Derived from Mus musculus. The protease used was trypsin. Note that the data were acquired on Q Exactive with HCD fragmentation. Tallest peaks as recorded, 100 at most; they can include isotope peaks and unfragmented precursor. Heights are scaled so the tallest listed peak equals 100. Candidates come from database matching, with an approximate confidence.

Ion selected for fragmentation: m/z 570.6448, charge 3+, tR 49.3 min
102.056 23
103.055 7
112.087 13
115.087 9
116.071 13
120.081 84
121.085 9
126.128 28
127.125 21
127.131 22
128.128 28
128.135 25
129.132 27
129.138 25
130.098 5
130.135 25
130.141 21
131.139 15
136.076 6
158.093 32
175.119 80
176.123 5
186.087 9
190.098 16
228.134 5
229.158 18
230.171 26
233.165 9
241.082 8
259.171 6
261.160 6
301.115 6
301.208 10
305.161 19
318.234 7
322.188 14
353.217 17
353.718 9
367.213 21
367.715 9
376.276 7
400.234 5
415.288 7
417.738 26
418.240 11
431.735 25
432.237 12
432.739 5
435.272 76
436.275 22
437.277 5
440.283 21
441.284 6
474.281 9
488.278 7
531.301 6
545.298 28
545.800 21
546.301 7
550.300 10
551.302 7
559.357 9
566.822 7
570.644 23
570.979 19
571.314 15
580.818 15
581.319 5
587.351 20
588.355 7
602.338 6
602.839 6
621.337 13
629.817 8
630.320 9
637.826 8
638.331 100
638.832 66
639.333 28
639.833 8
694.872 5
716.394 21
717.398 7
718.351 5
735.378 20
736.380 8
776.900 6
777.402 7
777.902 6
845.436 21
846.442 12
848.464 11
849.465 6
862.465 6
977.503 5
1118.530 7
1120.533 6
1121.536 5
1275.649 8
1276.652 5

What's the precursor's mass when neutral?
First m/z − 1.00728, then × 3: 1708.913 Da.

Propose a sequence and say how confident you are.
[+229.1629]-ARFEELNADLFR
Match confidence: 0.99
Also possible: none

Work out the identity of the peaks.
| m/z | ion |
|---|---|
| 102.056 | immonium E |
| 112.087 | immonium R-NH3 |
| 120.081 | immonium F |
| 121.085 | immonium F isotope |
| 126.128 | reporter ion |
| 127.125 | reporter ion |
| 127.131 | reporter ion |
| 128.128 | reporter ion |
| 128.135 | reporter ion |
| 129.132 | reporter ion |
| 129.138 | reporter ion |
| 130.135 | reporter ion |
| 130.141 | reporter ion |
| 131.139 | reporter ion |
| 158.093 | y1-NH3 |
| 175.119 | y1 |
| 176.123 | y1 isotope |
| 186.087 | internal-NA |
| 228.134 | internal-LN |
| 229.158 | b2++ |
| 230.171 | intact tag |
| 233.165 | internal-LF-CO |
| 261.160 | internal-LF |
| 301.115 | internal-NAD |
| 301.208 | b1 |
| 305.161 | y2-NH3 |
| 322.188 | y2 |
| 367.213 | b4++ |
| 367.715 | b4++ isotope |
| 431.735 | b5++ |
| 432.237 | b5++ isotope |
| 432.739 | b5++ 2nd isotope |
| 435.272 | y3 |
| 436.275 | y3 isotope |
| 437.277 | y3 2nd isotope |
| 440.283 | b2-NH3 |
| 441.284 | b2-NH3 isotope |
| 488.278 | b6++ |
| 545.298 | b7++ |
| 545.800 | b7++ isotope |
| 546.301 | b7++ 2nd isotope |
| 550.300 | y4 |
| 551.302 | y4 isotope |
| 570.644 | precursor+++ |
| 570.979 | precursor+++ isotope |
| 571.314 | precursor+++ 2nd isotope |
| 580.818 | b8++ |
| 581.319 | b8++ isotope |
| 587.351 | b3-NH3 |
| 588.355 | b3-NH3 isotope |
| 621.337 | y5 |
| 629.817 | b9-NH3++ |
| 630.320 | b9-NH3++ isotope |
| 638.331 | b9++ |
| 638.832 | b9++ isotope |
| 639.333 | b9++ 2nd isotope |
| 639.833 | b9++ 3rd isotope |
| 694.872 | b10++ |
| 716.394 | b4-NH3 |
| 717.398 | b4-NH3 isotope |
| 718.351 | y6-NH3 |
| 735.378 | y6 |
| 736.380 | y6 isotope |
| 845.436 | b5-NH3 |
| 846.442 | b5-NH3 isotope |
| 848.464 | y7 |
| 849.465 | y7 isotope |
| 862.465 | b5 |
| 977.503 | y8 |
| 1275.649 | b9 |
| 1276.652 | b9 isotope |